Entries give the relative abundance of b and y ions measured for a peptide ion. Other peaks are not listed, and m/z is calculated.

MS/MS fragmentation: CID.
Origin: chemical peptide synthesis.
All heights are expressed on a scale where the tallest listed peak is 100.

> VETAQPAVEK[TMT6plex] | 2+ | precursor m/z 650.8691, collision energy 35
[229.118,2] b2+
[330.166,4] b3+
[376.276,7] y1+
[386.742,3] y5++
[401.203,4] b4+
[450.771,5] y6++
[505.318,18] y2+
[529.262,27] b5+
[536.814,8] y8++
[601.335,2] y9++
[604.387,4] y3+
[626.314,2] b6+
[675.424,3] y4+
[697.352,2] b7+
[772.477,100] y5+
[796.420,8] b8+
[900.535,7] y6+
[925.463,3] b9+
[971.572,2] y7+
[1072.620,1] y8+

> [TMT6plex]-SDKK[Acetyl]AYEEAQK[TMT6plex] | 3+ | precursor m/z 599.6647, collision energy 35
[188.642,4] y1++
[252.671,2] y2++
[288.189,3] y3++
[317.202,2] b1+
[352.711,2] y4++
[365.718,8] b4++
[376.276,100] y1+
[401.237,28] b5++
[417.232,4] y5++
[432.229,1] b2+
[482.769,40] b6++
[498.764,26] y6++
[504.334,90] y2+
[534.282,7] y7++
[547.290,56] b7++
[560.324,23] b3+
[575.371,62] y3+
[611.811,46] b8++
[619.335,4] y8++
[647.330,100] b9++
[683.382,2] y9++
[704.414,37] y4+
[711.359,69] b10++
[730.430,10] b4+
[740.896,3] y10++
[801.467,28] b5+
[833.457,20] y5+
[964.530,10] b6+
[996.520,12] y6+
[1067.557,2] y7+
[1093.573,5] b7+

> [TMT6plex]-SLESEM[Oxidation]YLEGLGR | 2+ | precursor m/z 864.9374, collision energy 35
[317.202,19] b1+
[345.224,2] y3+
[402.246,100] y4+
[404.222,1] y7++
[430.286,19] b2+
[531.289,26] y5+
[542.261,2] y9++
[559.329,82] b3+
[585.777,15] y10++
[644.373,14] y6+
[646.361,17] b4+
[775.404,58] b5+
[807.436,16] y7+
[922.439,12] b6+
[954.471,23] y8+
[1083.514,7] y9+
[1085.502,16] b7+
[1170.546,37] y10+
[1198.586,21] b8+
[1299.589,21] y11+
[1327.629,61] b9+
[1384.650,9] b10+
[1412.673,10] y12+
[1497.734,8] b11+
[1554.756,9] b12+

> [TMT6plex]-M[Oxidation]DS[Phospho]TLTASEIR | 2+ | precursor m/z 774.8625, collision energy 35
[288.203,81] y2+
[377.206,19] b1+
[395.227,2] y7++
[417.246,11] y3+
[492.233,65] b2+
[504.278,39] y4+
[529.250,1] y9++
[575.315,39] y5+
[586.763,20] y10++
[659.231,17] b3+
[676.362,58] y6+
[760.279,20] b4+
[789.446,25] y7+
[873.363,27] b5+
[890.494,100] y8+
[974.410,8] b6+
[1045.447,12] b7+
[1057.493,75] y9+
[1132.479,1] b8+
[1172.520,18] y10+
[1261.522,20] b9+
[1374.606,19] b10+

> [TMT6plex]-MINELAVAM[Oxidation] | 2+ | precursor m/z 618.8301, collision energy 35
[237.090,38] y2+
[336.159,16] y3+
[407.196,6] y4+
[474.295,1] b2+
[520.280,2] y5+
[588.338,2] b3+
[717.380,3] b4+
[830.464,11] b5+
[901.501,41] b6+
[1000.570,100] b7+
[1071.607,43] b8+

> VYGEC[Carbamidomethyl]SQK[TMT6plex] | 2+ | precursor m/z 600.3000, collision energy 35
[263.139,20] b2+
[320.160,8] b3+
[376.276,100] y1+
[440.723,6] y5++
[449.203,26] b4+
[469.234,58] y6++
[504.334,37] y2+
[550.766,68] y7++
[609.234,6] b5+
[696.266,5] b6+
[751.397,72] y4+
[824.324,16] b7+
[880.440,9] y5+
[937.461,58] y6+

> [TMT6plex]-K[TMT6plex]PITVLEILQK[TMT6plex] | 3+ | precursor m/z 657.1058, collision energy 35
[294.218,1] b1++
[309.213,1] y3++
[376.276,17] y1+
[399.286,2] b3++
[449.810,8] b4++
[486.818,3] y6++
[499.344,17] b5++
[504.334,37] y2+
[555.886,25] b6++
[587.428,3] b1+
[617.418,29] y3+
[620.407,100] b7++
[676.950,71] b8++
[730.502,11] y4+
[733.492,23] b9++
[797.565,7] b3+
[859.545,8] y5+
[898.613,1] b4+
[972.629,4] y6+
[997.681,1] b5+
[1110.765,1] b6+
[1239.808,2] b7+

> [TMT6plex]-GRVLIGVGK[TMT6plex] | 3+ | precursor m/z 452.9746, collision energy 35
[222.150,17] b2++
[266.686,3] y3++
[271.684,7] b3++
[287.192,2] b1+
[328.226,17] b4++
[351.739,1] y5++
[376.276,13] y1+
[384.768,12] b5++
[413.279,21] b6++
[433.297,100] y2+
[443.293,2] b2+
[462.813,8] b7++
[491.324,8] b8++
[532.366,19] y3+
[535.866,1] y8++
[589.387,79] y4+
[655.445,4] b4+
[702.471,12] y5+
[768.529,4] b5+
[815.555,3] y6+
[825.551,5] b6+
[914.624,2] y7+
[924.619,2] b7+